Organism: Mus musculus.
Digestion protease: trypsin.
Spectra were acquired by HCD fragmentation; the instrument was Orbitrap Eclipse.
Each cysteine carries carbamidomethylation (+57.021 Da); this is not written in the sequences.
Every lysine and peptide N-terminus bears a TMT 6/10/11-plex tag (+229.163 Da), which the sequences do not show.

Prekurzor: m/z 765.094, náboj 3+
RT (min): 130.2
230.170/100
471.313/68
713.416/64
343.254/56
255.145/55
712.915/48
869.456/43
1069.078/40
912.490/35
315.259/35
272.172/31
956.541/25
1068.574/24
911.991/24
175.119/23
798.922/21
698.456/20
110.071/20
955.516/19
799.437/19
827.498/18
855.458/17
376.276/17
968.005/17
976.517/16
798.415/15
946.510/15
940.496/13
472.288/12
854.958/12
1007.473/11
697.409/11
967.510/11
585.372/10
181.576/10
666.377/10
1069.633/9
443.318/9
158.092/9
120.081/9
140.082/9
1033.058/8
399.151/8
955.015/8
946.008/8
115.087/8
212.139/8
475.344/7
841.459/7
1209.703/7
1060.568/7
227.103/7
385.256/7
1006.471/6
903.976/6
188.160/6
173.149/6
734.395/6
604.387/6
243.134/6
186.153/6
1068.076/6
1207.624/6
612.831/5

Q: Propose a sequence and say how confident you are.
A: IQPEGDAQRIEELLSLPR 99%

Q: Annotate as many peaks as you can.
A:
175.119 y1
272.172 y2
385.256 y3
472.288 y4
585.372 y5
698.456 y6
827.498 y7
956.541 y8
1069.633 y9
712.915 y12++
911.991 y16++
343.254 b1
471.313 b2
697.409 b4
869.456 b6
940.496 b7
612.831 b9++
798.415 b12++
854.958 b13++
955.015 b15++
158.092 y1-NH3
255.145 y2-NH3
967.510 y17-NH3++
1207.624 b9-NH3
946.008 b15-H2O++
946.510 b15-NH3++
315.259 a1
443.318 a2
841.459 a6
227.103 internal PE
243.134 internal IE
399.151 internal PEGD
230.170 whole tag
713.416 y12++ iso1
798.922 b12++ iso1
855.458 b13++ iso1
912.490 y16++ iso1
968.005 y17-NH3++ iso1